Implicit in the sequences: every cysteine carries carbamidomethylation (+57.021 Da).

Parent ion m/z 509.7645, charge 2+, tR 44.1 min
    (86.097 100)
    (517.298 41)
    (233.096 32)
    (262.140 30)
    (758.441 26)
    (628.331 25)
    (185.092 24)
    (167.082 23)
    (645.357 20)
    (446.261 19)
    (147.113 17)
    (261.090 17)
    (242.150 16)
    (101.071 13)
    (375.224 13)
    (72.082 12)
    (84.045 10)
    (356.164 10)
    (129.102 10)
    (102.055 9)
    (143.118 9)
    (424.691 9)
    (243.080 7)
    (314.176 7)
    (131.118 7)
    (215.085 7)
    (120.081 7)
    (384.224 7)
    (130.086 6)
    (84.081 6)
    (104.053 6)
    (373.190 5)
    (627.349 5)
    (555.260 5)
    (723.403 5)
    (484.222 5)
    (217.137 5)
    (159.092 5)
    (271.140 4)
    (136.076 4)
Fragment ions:
147.113 y1
262.140 y2
375.224 y3
446.261 y4
517.298 y5
645.357 y6
758.441 y7
261.090 b2
129.102 y1-18
130.086 y1-17
627.349 y6-18
628.331 y6-17
314.176 y6-18^2+
243.080 b2-18
356.164 b3-18
484.222 b4-18
555.260 b5-18
102.055 a1
233.096 a2
242.150 LQ internal
271.140 QAA internal
373.190 MLQ internal
384.224 LQAA internal
84.045 imm(E-18)
84.081 imm(K-17)
86.097 imm(L/I)
101.071 imm(Q)
104.053 imm(M)
Rank 1: EMLQAAIDK (99%)
Molecular formula: C43H75N11O15S
Monoisotopic mass: 1017.5165 Da
Error: -2.0 ppm
Explained intensity: 80%
Observed mass: 1017.514 Da
Order taken from the database: E1-M2

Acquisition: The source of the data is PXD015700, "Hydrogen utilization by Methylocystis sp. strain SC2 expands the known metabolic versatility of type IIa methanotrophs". This sample is of Methylocystis hydrogenophila origin. Recorded for this sample: strain: SC2; material: cells. The digesting enzyme was trypsin. Mass spectrometer: Q Exactive.